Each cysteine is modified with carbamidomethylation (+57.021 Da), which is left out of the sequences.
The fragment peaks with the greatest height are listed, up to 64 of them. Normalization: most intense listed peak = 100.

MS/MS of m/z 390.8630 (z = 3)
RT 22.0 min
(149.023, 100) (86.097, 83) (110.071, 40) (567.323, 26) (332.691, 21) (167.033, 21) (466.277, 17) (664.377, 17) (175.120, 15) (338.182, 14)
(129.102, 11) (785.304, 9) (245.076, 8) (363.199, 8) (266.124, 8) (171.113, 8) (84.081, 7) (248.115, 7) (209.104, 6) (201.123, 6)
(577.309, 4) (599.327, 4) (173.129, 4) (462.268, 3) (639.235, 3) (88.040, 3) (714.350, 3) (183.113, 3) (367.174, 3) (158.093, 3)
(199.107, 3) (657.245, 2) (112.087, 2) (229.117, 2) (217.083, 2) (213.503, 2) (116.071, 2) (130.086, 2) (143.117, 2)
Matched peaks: {"86.097": "immonium L/I", "110.071": "immonium H", "175.120": "y1", "363.199": "y3", "201.123": "a2", "599.327": "y5", "462.268": "y4", "88.040": "immonium D", "714.350": "y6", "158.093": "y1-NH3", "112.087": "immonium R-NH3", "229.117": "b2"}
Best match: LDEVDHVSTR
Probability correct: 0.99
PTMs: none
Calculated monoisotopic mass: 1169.5677 Da
Error: -0.4 ppm
Explained intensity: 36%
Cleavages seen: 6 of 9
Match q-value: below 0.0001
Stretches of unproven order: L1-D2, E3-V4, S8-T9

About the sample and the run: Sample from Microbacterium sp. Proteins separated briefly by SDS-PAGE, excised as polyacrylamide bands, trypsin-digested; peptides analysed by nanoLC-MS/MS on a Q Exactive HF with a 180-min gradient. Conditions of this sample: strain: Viu2A. Proteins were subjected to digestion with trypsin. Which instrument? Q Exactive HF.